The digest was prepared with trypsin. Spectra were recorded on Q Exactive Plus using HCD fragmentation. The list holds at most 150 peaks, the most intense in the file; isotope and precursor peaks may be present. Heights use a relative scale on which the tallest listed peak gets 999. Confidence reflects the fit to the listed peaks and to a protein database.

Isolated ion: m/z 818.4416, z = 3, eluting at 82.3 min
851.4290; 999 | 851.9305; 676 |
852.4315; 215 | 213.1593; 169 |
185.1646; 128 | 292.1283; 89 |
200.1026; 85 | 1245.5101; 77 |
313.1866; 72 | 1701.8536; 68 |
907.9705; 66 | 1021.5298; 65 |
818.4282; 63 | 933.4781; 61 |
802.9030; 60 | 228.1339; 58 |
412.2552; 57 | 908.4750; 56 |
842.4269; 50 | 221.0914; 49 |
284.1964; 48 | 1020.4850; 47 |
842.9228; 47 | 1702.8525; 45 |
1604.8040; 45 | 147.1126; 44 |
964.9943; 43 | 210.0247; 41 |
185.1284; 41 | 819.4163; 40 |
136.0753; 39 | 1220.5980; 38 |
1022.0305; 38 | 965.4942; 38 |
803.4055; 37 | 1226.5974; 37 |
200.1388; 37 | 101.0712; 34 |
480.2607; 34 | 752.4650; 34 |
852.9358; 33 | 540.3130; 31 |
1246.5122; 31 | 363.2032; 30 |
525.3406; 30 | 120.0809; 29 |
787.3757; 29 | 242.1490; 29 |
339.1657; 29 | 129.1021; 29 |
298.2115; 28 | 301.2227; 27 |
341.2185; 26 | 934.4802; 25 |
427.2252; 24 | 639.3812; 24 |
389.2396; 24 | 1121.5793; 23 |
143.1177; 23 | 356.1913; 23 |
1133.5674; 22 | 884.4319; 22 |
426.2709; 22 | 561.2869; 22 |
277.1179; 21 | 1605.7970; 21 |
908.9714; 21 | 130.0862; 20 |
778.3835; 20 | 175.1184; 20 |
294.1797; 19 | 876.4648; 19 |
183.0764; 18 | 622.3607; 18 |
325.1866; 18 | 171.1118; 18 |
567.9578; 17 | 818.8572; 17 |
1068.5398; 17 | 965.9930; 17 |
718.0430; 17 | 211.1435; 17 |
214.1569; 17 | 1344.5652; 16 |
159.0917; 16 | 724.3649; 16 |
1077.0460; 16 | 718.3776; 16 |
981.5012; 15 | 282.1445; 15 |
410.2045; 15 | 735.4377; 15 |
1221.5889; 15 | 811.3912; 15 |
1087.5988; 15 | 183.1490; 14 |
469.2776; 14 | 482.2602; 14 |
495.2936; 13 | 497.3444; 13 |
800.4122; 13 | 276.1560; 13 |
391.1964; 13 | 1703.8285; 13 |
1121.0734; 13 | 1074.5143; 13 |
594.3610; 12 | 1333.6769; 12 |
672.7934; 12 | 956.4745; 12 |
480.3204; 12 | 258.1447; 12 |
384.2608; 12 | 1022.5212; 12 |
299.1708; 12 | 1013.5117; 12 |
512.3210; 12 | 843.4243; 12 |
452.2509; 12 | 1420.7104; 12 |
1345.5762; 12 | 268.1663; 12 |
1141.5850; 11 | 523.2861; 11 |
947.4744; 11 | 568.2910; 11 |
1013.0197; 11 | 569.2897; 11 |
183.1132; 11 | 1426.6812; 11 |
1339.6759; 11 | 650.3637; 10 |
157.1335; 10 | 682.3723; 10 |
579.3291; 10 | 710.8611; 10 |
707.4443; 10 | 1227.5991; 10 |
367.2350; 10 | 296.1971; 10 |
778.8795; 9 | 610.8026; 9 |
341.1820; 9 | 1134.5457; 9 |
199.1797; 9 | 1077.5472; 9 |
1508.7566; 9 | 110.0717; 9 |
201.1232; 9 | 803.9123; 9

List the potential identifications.
VLAQLNLPPSSLSLSDEKGDLEK
Certainty: 0.99

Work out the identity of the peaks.
851.4290 -> y16++, 851.9305 -> y16++ M+1, 852.4315 -> y16++ M+2, 213.1593 -> b2, 185.1646 -> a2, 200.1026 -> internal AQ, 313.1866 -> internal LAQ, 1701.8536 -> y16, 907.9705 -> y17++, 1021.5298 -> y19++, 802.9030 -> y15++, 228.1339 -> internal LN, 412.2552 -> b4, 908.4750 -> y17++ M+1, 842.4269 -> y16-H2O++, 284.1964 -> b3, 1020.4850 -> y9, 842.9228 -> y16-H2O++ M+1, 1702.8525 -> y16 M+1, 1604.8040 -> y15, 147.1126 -> y1, 964.9943 -> y18++, 185.1284 -> internal LA, 1220.5980 -> y11, 1022.0305 -> y19++ M+1, 965.4942 -> y18++ M+1, 803.4055 -> y15++ M+1, 200.1388 -> internal LN-CO, 101.0712 -> immonium Q, 752.4650 -> b7, 852.9358 -> y16++ M+3, 525.3406 -> b5, 242.1490 -> internal QL, 129.1021 -> y1-H2O, 341.2185 -> internal LNL, 639.3812 -> b6, 389.2396 -> y3, 1121.5793 -> y21++ M+1, 356.1913 -> internal QLN, 1133.5674 -> y10, 426.2709 -> internal LAQL, 561.2869 -> y5, 1605.7970 -> y15 M+1, 908.9714 -> y17++ M+2, 130.0862 -> y1-NH3, 622.3607 -> b6-NH3, 325.1866 -> internal NLP, 965.9930 -> y18++ M+2, 211.1435 -> internal LP, 214.1569 -> internal QL-CO, 1077.0460 -> y20-NH3++, 282.1445 -> internal PPS, 735.4377 -> b7-NH3, 183.1490 -> internal LP-CO, 469.2776 -> internal QLNL, 482.2602 -> internal PPSSL, 497.3444 -> a5, 800.4122 -> y7-H2O, 276.1560 -> y2, 1121.0734 -> y21++, 1333.6769 -> y12, 956.4745 -> y18-NH3++, 258.1447 -> y2-H2O, 384.2608 -> a4, 843.4243 -> y16-H2O++ M+2, 1420.7104 -> y13, 1013.0197 -> y19-NH3++, 569.2897 -> internal PPSSLS, 183.1132 -> internal SL-H2O, 157.1335 -> internal LA-CO, 710.8611 -> y13++, 610.8026 -> y11++, 1077.5472 -> y20-NH3++ M+1, 201.1232 -> internal SL, 803.9123 -> y15++ M+2

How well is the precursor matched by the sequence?
The error is -1.3 ppm, given a calculated m/z of 818.4426.

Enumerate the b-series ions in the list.
b2, b3, b4, b5, b6 and b7.

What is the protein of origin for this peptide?
methionine--tRNA ligase (Mp_6g20530, A0AAF6BU74), residues 551 to 573 (not unique: other genes encoding it, 1).

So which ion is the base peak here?
You are looking at y16++ at m/z 851.4290, which corresponds to the last 16 residues (PPSSLSLSDEKGDLEK), charge 2+.